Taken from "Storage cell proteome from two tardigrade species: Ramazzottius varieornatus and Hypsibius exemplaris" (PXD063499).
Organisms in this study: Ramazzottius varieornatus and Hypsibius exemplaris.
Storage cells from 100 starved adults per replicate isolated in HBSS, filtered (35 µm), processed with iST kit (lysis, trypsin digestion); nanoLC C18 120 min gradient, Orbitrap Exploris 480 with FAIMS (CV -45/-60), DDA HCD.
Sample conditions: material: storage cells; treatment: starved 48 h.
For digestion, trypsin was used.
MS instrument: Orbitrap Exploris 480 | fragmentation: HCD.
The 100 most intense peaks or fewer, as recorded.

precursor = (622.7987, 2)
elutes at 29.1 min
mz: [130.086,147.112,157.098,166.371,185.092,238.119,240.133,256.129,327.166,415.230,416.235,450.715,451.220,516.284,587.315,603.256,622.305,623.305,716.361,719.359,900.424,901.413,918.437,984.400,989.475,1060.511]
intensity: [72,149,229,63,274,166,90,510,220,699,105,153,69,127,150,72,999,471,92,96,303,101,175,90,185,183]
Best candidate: SPAAW[Oxidation]EATPGNK
Reliability: 90%
Mods: oxidation on W5
Theoretical neutral mass: 1243.5833 Da
Backbone bonds with an ion: 8 of 11
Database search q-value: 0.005
Protein match: Vitellogenin (RvY_01318-1, A0A1D1UN12)
Assigned peaks:
y1 147.112
y4 415.230
y5 516.284
y6 587.315
y7 716.361
y8 918.437
y9 989.475
y10 1060.511
b2 185.092
b3 256.129
b4 327.166
y1-NH3 130.086
y8-H2O 900.424
y8-NH3 901.413
y8-H2O++ 450.715
b3-H2O 238.119
a2 157.098
internal-PAA 240.133
y4 M+1 416.235
y8-H2O++ M+1 451.220